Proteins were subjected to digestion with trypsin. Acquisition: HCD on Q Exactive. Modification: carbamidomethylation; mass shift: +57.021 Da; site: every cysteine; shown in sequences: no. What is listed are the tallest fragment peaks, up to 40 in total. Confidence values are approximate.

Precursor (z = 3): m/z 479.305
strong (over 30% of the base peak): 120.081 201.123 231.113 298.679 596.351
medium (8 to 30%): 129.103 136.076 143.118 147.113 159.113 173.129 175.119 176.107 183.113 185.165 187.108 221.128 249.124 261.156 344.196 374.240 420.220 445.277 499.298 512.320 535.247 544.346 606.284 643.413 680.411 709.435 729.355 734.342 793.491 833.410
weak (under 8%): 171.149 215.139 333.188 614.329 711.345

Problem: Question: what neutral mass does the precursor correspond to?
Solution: 1434.893 Da, found by subtracting 1.00728 from the m/z and multiplying the difference by 3.

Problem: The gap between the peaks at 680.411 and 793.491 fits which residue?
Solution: A residue mass of 113.084, that of leucine or isoleucine (L/I), matches the observed gap of 113.080.

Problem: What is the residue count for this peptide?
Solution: 14 residues.

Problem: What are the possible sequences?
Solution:
1. KQVGVPALVVALNK (prob. 99%)

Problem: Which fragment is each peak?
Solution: y1 = 147.113, y2 = 261.156, y3 = 374.240, y4 = 445.277, y5 = 544.346, y6 = 643.413, b5 = 512.320, b7 = 680.411, b8 = 793.491, y1-H2O = 129.103, b2-H2O 2+ = 120.081

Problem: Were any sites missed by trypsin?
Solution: 1, on the C-terminal side of K1.

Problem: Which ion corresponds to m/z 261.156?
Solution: The peak at m/z 261.156 belongs to y2, i.e. the last 2 residues (NK), charge 1+.